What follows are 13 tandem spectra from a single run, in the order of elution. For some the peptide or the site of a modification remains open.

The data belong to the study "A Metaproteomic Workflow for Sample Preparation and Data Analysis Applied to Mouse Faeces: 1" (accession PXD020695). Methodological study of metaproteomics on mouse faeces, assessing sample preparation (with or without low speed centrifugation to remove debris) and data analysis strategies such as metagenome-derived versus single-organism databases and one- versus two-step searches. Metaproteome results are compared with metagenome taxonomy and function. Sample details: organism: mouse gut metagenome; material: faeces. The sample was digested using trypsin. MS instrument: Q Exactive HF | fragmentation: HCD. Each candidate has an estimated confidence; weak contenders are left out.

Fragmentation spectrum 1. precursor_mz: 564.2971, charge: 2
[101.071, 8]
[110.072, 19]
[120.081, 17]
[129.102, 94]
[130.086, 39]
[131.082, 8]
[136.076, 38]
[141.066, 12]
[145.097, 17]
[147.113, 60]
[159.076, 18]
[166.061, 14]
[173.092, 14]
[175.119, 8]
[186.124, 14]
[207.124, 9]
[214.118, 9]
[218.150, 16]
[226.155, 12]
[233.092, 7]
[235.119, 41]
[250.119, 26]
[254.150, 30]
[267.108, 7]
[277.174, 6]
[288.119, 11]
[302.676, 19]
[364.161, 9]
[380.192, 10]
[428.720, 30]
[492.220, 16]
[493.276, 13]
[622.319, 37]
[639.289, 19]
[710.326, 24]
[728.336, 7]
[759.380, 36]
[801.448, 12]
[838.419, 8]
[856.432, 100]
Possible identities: {"GTIPHEQFAK": 0.99}
Modifications: none
Matched peaks: 101.071 = Q immonium; 110.072 = H immonium; 120.081 = F immonium; 129.102 = y1-H2O; 130.086 = y1-NH3; 131.082 = a2; 141.066 = b2-H2O; 147.113 = y1; 159.076 = b2; 207.124 = PH-CO internal; 218.150 = y2; 235.119 = PH internal; 254.150 = b3-H2O; 267.108 = HE internal; 364.161 = PHE internal; 380.192 = y6²⁺; 428.720 = y7²⁺; 492.220 = PHEQ internal; 493.276 = y4; 622.319 = y5; 639.289 = PHEQF internal; 710.326 = PHEQFA internal; 759.380 = y6; 838.419 = y7-H2O; 856.432 = y7

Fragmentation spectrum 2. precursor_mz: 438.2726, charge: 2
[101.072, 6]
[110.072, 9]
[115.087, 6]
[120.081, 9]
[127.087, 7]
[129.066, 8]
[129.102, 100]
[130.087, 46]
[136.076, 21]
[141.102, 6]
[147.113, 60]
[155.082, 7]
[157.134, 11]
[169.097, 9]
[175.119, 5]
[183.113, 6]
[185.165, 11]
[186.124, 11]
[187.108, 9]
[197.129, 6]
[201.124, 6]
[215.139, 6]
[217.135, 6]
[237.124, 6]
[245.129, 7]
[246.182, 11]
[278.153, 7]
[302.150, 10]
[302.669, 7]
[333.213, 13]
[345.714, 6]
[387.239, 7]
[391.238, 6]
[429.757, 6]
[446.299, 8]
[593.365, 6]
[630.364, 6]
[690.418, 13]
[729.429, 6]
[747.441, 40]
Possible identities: {"KGPFISVK": 0.99}
Modifications: none
Matched peaks: 120.081 = F immonium; 127.087 = GP-CO internal; 129.102 = y1-H2O; 130.087 = y1-NH3; 147.113 = y1; 155.082 = GP internal; 169.097 = b2-NH3; 183.113 = IS-H2O internal; 186.124 = b2; 187.108 = SV internal; 201.124 = IS internal; 215.139 = y4-NH3²⁺; 217.135 = PF-CO internal; 245.129 = PF internal; 246.182 = y2; 302.150 = GPF internal; 333.213 = y3; 345.714 = y6²⁺; 429.757 = precursor-NH3²⁺; 446.299 = y4; 593.365 = y5; 630.364 = b6; 690.418 = y6; 729.429 = b7; 747.441 = y7

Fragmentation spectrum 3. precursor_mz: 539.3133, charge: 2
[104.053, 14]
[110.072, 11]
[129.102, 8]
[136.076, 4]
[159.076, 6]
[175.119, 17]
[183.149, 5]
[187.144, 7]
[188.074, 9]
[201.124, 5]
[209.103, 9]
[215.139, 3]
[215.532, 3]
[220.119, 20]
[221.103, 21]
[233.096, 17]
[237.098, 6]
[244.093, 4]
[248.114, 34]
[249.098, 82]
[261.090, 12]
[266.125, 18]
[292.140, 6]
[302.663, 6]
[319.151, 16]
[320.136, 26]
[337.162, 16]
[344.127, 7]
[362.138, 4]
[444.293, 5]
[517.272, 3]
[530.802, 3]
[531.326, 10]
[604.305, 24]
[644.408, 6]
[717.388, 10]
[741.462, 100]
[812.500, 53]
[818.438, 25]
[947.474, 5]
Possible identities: {"QHAPLSGIVR": 0.99}
Modifications: none
Matched peaks: 110.072 = H immonium; 175.119 = y1; 201.124 = LS internal; 209.103 = HA internal; 248.114 = b2-H2O; 249.098 = b2-NH3; 266.125 = b2; 319.151 = b3-H2O; 320.136 = b3-NH3; 337.162 = b3; 444.293 = y4; 530.802 = precursor-NH3²⁺; 531.326 = y5; 644.408 = y6; 741.462 = y7; 812.500 = y8

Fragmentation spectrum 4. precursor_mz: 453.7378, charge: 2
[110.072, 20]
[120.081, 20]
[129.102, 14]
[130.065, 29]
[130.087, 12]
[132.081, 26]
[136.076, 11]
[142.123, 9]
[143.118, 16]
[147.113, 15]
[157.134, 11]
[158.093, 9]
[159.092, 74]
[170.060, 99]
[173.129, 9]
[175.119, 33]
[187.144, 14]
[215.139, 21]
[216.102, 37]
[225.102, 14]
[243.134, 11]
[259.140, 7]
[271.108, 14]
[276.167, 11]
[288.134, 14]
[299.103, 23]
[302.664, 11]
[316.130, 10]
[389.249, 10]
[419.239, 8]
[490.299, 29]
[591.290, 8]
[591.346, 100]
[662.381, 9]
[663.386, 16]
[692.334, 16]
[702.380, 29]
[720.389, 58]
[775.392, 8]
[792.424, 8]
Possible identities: {"WETTLTR": 0.50, "WETTITR": 0.50}
Matched peaks for the leading candidate: 158.093 = y1-NH3; 159.092 = W immonium; 175.119 = y1; 187.144 = TL-CO internal; 215.139 = TL internal; 259.140 = y2-NH3; 276.167 = y2; 288.134 = a2; 316.130 = b2; 389.249 = y3; 490.299 = y4; 591.346 = y5; 702.380 = y6-H2O; 720.389 = y6

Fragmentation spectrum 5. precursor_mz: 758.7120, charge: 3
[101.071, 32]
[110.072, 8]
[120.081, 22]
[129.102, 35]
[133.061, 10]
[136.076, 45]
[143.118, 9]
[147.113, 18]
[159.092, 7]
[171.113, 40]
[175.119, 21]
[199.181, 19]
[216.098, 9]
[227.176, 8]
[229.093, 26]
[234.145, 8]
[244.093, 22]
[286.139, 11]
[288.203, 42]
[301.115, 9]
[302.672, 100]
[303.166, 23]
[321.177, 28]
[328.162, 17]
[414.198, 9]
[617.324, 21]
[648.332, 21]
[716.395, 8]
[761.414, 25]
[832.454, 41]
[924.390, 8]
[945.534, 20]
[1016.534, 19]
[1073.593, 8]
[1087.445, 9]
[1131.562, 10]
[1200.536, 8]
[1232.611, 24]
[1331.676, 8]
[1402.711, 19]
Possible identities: {"LGDQMNNVAVTDGDKVEAEIR": 0.99}
Modifications: none
Matched peaks: 101.071 = Q immonium; 143.118 = a2; 171.113 = b2; 175.119 = y1; 286.139 = b3; 288.203 = y2; 301.115 = GDQ internal; 328.162 = NNV internal; 414.198 = b4; 617.324 = y5; 716.395 = y6; 1016.534 = y9; 1131.562 = y10; 1232.611 = y11; 1331.676 = y12; 1402.711 = y13

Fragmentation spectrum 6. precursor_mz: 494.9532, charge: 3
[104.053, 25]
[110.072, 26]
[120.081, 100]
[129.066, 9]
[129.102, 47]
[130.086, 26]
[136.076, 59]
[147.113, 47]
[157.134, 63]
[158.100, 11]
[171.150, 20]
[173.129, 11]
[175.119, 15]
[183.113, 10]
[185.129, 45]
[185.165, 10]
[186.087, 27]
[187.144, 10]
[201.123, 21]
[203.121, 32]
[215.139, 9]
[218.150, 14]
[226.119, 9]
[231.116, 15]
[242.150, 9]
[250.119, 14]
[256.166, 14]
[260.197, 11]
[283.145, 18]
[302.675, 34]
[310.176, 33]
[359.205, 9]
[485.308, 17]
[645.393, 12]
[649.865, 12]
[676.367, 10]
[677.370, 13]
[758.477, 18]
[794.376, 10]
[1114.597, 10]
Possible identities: {"LAALTAADRVPWAK": 0.90}
Modifications: none
Matched peaks: 129.102 = y1-H2O; 130.086 = y1-NH3; 147.113 = y1; 157.134 = a2; 185.129 = b2; 201.123 = y2-NH3; 218.150 = y2; 256.166 = b3; 649.865 = y12²⁺; 1114.597 = y10

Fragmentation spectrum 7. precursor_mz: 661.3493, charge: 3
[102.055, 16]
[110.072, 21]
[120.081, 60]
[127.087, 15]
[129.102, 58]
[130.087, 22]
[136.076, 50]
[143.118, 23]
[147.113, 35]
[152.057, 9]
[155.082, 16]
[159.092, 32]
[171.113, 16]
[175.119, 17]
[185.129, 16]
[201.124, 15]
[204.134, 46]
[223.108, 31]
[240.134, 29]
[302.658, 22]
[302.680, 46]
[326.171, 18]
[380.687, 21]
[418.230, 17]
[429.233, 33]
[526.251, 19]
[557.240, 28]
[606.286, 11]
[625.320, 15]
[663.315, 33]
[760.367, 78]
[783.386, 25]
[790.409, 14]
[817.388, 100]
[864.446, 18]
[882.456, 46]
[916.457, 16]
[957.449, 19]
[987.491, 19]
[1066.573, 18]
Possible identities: {"EKPEVAEVIAVGPGGMVDGK": 0.99}
Modifications: none
Matched peaks: 102.055 = a1; 127.087 = GP-CO internal; 129.102 = y1-H2O; 130.087 = y1-NH3; 143.118 = VA-CO internal; 147.113 = y1; 155.082 = GP internal; 171.113 = VA internal; 185.129 = IA internal; 204.134 = y2; 240.134 = b2-H2O; 326.171 = PEV internal; 380.687 = y8²⁺; 418.230 = y4; 526.251 = PEVAE internal; 557.240 = PGGMVD internal; 606.286 = y6; 625.320 = PEVAEV internal; 663.315 = y7; 760.367 = y8; 783.386 = b7; 817.388 = y9; 864.446 = b8-H2O; 882.456 = b8; 916.457 = y10; 987.491 = y11; 1066.573 = b10

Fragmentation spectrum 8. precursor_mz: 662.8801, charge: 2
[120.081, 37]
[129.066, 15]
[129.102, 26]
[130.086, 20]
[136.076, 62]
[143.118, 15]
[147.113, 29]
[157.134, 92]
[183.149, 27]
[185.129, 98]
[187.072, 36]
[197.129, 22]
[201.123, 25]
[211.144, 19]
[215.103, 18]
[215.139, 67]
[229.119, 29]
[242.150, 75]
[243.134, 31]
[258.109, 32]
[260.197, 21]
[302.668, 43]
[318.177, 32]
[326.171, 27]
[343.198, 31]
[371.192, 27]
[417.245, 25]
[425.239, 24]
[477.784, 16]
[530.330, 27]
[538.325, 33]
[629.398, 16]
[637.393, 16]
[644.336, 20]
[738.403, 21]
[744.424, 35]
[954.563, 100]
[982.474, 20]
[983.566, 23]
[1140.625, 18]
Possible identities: {"LAGEPIDVLVNGK": 0.99}
Modifications: none
Matched peaks: 129.066 = AG internal; 129.102 = y1-H2O; 130.086 = y1-NH3; 147.113 = y1; 157.134 = a2; 183.149 = PI-CO internal; 185.129 = b2; 187.072 = GE internal; 201.123 = ID-CO internal; 211.144 = PI internal; 215.103 = DV internal; 229.119 = ID internal; 242.150 = b3; 258.109 = AGE internal; 318.177 = y3; 326.171 = PID internal; 343.198 = a4; 371.192 = b4; 417.245 = y4; 425.239 = PIDV internal; 477.784 = y9²⁺; 530.330 = y5; 538.325 = PIDVL internal; 629.398 = y6; 637.393 = PIDVLV internal; 744.424 = y7; 954.563 = y9; 1140.625 = y11

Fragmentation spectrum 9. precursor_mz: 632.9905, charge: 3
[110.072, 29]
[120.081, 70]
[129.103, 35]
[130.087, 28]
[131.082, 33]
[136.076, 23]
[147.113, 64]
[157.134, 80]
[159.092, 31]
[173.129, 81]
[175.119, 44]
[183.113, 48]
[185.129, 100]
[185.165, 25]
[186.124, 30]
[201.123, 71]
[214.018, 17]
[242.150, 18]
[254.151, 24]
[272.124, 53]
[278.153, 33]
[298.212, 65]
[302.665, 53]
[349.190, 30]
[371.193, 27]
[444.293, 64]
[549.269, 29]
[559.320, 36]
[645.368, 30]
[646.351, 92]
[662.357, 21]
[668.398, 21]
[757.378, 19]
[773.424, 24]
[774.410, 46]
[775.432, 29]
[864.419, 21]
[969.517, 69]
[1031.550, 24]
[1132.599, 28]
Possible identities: {"ISANNDEAIGHLIAEAMK": 0.90}
Modifications: none
Matched peaks: 110.072 = H immonium; 129.103 = y1-H2O; 130.087 = y1-NH3; 147.113 = y1; 173.129 = a2; 183.113 = b2-H2O; 201.123 = b2; 242.150 = AIG internal; 254.151 = b3-H2O; 272.124 = AEA internal; 278.153 = y2; 298.212 = LIA internal; 349.190 = y3; 371.193 = EAIG internal; 549.269 = y5; 662.357 = y6; 775.432 = y7; 969.517 = y9

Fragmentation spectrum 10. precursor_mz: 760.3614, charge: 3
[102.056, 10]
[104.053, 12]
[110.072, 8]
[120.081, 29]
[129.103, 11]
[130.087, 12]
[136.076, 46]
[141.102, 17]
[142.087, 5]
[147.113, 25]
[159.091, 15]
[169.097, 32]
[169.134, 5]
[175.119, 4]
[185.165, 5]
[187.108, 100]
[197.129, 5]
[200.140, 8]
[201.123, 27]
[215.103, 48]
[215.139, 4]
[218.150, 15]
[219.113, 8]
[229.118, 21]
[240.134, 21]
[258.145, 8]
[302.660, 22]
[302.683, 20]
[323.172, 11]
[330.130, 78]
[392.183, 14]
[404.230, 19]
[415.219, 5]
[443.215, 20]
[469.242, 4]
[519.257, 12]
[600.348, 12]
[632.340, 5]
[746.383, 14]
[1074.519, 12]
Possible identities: {"DVDIYMPAATQNDVNLDWAK": 0.99}
Modifications: none
Matched peaks: 104.053 = M immonium; 129.103 = y1-H2O; 130.087 = y1-NH3; 136.076 = Y immonium; 141.102 = PA-CO internal; 147.113 = y1; 159.091 = W immonium; 169.097 = PA internal; 187.108 = a2; 200.140 = y2-H2O; 201.123 = y2-NH3; 215.103 = b2; 218.150 = y2; 229.118 = DI internal; 240.134 = PAA internal; 330.130 = b3; 392.183 = DIY internal; 404.230 = y3; 415.219 = a4; 443.215 = b4; 469.242 = PAATQ internal; 519.257 = y4; 632.340 = y5; 746.383 = y6; 1074.519 = y9

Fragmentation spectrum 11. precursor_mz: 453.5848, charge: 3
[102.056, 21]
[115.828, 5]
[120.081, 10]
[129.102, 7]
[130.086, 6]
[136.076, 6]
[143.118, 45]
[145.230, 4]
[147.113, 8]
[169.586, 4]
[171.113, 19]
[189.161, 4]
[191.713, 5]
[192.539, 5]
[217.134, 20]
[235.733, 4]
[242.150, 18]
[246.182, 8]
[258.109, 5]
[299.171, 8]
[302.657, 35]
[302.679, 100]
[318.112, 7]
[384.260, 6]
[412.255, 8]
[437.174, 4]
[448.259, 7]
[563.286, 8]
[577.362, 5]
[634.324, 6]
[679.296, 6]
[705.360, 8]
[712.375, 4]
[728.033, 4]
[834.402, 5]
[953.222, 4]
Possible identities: {"GLIGAIEAADAMVK": 0.99}
Modifications: none
Matched peaks: 102.056 = E immonium; 129.102 = y1-H2O; 130.086 = y1-NH3; 143.118 = a2; 147.113 = y1; 171.113 = b2; 242.150 = IGA internal; 246.182 = y2; 258.109 = AAD internal; 318.112 = DAM internal; 384.260 = a5; 412.255 = b5; 448.259 = y4; 563.286 = y5; 634.324 = y6; 705.360 = y7; 834.402 = y8

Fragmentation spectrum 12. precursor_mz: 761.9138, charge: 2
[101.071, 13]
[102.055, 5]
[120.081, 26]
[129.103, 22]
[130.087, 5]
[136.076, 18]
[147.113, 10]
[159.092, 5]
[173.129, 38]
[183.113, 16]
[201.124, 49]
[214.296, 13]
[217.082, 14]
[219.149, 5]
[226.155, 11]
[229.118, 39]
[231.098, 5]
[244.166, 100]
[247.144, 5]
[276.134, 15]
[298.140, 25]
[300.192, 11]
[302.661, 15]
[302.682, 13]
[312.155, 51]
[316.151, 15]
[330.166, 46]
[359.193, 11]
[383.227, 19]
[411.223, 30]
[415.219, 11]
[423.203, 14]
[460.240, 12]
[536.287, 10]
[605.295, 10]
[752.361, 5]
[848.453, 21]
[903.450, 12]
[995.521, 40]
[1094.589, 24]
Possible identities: {"IDTVVFFQITDPK": 0.99}
Modifications: none
Matched peaks: 101.071 = Q immonium; 120.081 = F immonium; 129.103 = y1-H2O; 130.087 = y1-NH3; 147.113 = y1; 201.124 = a2; 217.082 = DT internal; 219.149 = VF-CO internal; 226.155 = y2-H2O; 229.118 = b2; 244.166 = y2; 247.144 = VF internal; 276.134 = FQ internal; 298.140 = DTV-H2O internal; 300.192 = TVV internal; 312.155 = b3-H2O; 316.151 = DTV internal; 330.166 = b3; 359.193 = y3; 411.223 = b4-H2O; 415.219 = DTVV internal; 423.203 = FFQ internal; 460.240 = y4; 536.287 = FFQI internal; 848.453 = y7; 995.521 = y8; 1094.589 = y9

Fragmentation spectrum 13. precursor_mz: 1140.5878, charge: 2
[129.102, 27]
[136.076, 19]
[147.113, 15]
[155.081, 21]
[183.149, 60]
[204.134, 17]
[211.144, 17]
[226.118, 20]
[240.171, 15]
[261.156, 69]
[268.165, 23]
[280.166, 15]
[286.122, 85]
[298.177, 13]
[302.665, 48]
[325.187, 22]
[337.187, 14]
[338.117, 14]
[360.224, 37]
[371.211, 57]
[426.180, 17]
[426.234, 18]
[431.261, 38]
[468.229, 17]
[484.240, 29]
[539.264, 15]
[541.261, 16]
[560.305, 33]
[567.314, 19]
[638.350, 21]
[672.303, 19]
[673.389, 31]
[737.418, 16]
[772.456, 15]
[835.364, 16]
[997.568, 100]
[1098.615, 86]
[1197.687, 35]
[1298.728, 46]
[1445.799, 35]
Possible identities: {"MGPLSADYFTVTPQVLEAVGGK": 0.99}
Modifications: none
Matched peaks: 129.102 = y1-H2O; 136.076 = Y immonium; 147.113 = y1; 155.081 = GP internal; 183.149 = PL-CO internal; 204.134 = y2; 211.144 = PL internal; 226.118 = PQ internal; 261.156 = y3; 268.165 = GPL internal; 280.166 = PLS-H2O internal; 286.122 = b3; 298.177 = PLS internal; 325.187 = PQV internal; 360.224 = y4; 426.234 = VTPQ internal; 431.261 = y5; 468.229 = b5-H2O; 484.240 = PLSAD internal; 539.264 = b6-H2O; 560.305 = y6; 567.314 = PQVLE internal; 638.350 = PQVLEA internal; 672.303 = b7; 673.389 = y7; 772.456 = y8; 835.364 = b8; 997.568 = y10; 1098.615 = y11; 1197.687 = y12; 1298.728 = y13; 1445.799 = y14